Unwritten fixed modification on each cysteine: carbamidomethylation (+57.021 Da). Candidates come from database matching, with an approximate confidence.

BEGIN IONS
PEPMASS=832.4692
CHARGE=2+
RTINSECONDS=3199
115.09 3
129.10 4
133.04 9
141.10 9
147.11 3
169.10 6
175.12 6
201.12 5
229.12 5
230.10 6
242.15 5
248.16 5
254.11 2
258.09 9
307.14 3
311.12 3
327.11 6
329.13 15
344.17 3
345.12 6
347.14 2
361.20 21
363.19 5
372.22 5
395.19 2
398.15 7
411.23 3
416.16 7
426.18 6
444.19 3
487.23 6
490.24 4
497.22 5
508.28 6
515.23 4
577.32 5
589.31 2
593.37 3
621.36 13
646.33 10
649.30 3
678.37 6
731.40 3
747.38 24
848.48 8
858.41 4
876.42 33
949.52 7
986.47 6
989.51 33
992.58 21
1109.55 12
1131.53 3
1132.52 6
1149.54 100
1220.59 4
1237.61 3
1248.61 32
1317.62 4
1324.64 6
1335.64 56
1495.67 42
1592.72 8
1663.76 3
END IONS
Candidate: IQETSLPPEALLPQK
Confidence: probable, 90%
Formula: C75H126N18O24
Theoretical neutral mass: 1662.9192 Da
Mass error: +2.8 ppm
Explained intensity: 6%
From protein: Helix-turn-helix domain-containing protein (FUT82_16235, A0A0B7H1F1)
Observed mass: 1662.924 Da
Order not shown by the fragments: I1-Q2, E3-L6, P7-L12, P13-Q14
Identified fragments:
992.58: y9
372.22: y3
242.15: b2
129.10: y1-H2O
147.11: y1
Probable co-eluting peptide: APCSVCIETGVEWR/2 at m/z 832.38, with b2 169.10, y1 175.12, b3 329.13, y2 361.20, b4 416.16, y3 490.24, b5 515.23, y4 589.31, y5 646.33, y6 747.38, y7 876.42, y8 989.51, y9 1149.54, y10 1248.61, y11 1335.64, y12 1495.67, y13 1592.72

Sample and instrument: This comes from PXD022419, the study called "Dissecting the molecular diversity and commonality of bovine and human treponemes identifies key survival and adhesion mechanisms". Sample details: organism: Treponema phagedenis; material: cell pellet. Proteolysis was carried out with trypsin. These spectra were measured on Q Exactive.